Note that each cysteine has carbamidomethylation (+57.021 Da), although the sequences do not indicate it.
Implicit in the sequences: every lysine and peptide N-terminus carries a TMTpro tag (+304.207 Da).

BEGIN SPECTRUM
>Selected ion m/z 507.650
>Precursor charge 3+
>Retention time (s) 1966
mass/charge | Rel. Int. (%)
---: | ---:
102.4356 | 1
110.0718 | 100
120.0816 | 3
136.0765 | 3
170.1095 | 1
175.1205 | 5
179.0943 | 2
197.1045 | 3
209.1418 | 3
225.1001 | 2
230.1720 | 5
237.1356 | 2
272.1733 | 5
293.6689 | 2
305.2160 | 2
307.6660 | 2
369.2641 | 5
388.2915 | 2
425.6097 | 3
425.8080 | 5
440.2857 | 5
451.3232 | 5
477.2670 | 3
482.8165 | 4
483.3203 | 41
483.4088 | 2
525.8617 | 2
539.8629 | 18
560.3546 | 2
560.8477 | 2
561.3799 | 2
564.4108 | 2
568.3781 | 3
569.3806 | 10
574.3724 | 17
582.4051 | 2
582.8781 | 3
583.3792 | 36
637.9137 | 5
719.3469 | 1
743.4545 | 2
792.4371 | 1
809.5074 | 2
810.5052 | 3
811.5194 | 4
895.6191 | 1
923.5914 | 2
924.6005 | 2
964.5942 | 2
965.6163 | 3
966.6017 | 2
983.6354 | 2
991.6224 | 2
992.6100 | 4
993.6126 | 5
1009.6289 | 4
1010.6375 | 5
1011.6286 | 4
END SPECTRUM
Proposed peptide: KDILMHR
ID confidence: likely
Assignments: 110.07 (imm. H), 483.32 (b3²⁺), 539.86 (b4²⁺), 369.26 (b1²⁺), 175.12 (y1), 305.22 (tag ion)

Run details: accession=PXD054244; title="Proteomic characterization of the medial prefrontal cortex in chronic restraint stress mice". Sample: Mus musculus. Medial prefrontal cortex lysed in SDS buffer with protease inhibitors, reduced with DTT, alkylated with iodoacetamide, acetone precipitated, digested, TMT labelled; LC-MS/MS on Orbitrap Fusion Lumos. Protease for the digest: trypsin. Instrument = Orbitrap Fusion Lumos.